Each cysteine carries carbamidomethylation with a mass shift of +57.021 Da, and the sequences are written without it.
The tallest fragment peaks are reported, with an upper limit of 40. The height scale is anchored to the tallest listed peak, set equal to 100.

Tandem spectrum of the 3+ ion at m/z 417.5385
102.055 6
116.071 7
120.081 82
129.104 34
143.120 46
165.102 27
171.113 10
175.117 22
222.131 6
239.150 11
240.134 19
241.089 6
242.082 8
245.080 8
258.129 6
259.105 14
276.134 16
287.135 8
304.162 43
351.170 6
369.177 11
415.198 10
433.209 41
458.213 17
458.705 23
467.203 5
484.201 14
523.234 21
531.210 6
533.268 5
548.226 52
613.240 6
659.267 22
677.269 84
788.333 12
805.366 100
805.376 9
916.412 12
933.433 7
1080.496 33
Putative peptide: AVFQKEDEER
Confidence in the match: confident, 99%
Modified residues: none | Elemental formula: C53H83N15O20 | Monoisotopic mass: 1249.5939 Da | Precursor mass error: -0.2 ppm | Matched intensity: 74% | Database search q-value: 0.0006 | From protein: Serine peptidase inhibitor Kazal type 5 (SPINK5, G1SVW2) | Residues: 669-678 | Measured neutral mass: 1249.594 Da
Marked peaks: 175.12 y1 | 304.16 y2 | 433.21 y3 | 548.23 y4 | 677.27 y5 | 805.37 y6 | 933.43 y7 | 1080.50 y8 | 171.11 b2 | 287.14 y2-NH3 | 415.20 y3-H2O | 531.21 y4-NH3 | 659.27 y5-H2O | 788.33 y6-NH3 | 916.41 y7-NH3 | 458.21 y7-H2O 2+ | 458.71 y7-NH3 2+ | 143.12 a2 | 276.13 int FQ | 102.06 immonium E | 120.08 immonium F

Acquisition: Organism of origin: Oryctolagus cuniculus. The study asks whether 18 generations of selection for daily weight gain in a paternal rabbit line changed semen traits, the seminal plasma and sperm proteome, and fertility, by comparing two groups re-derived from vitrified embryos. These runs form a spectral library: a pool of seminal plasma from both groups, split into gel slices and run in data-dependent mode to support later SWATH quantification. Sample conditions: strain: paternal line R; material: seminal plasma; extract: 1D SDS-PAGE gel slices, in-gel trypsin digest. Enzyme used for proteolysis: trypsin. These spectra were measured on TripleTOF 5600.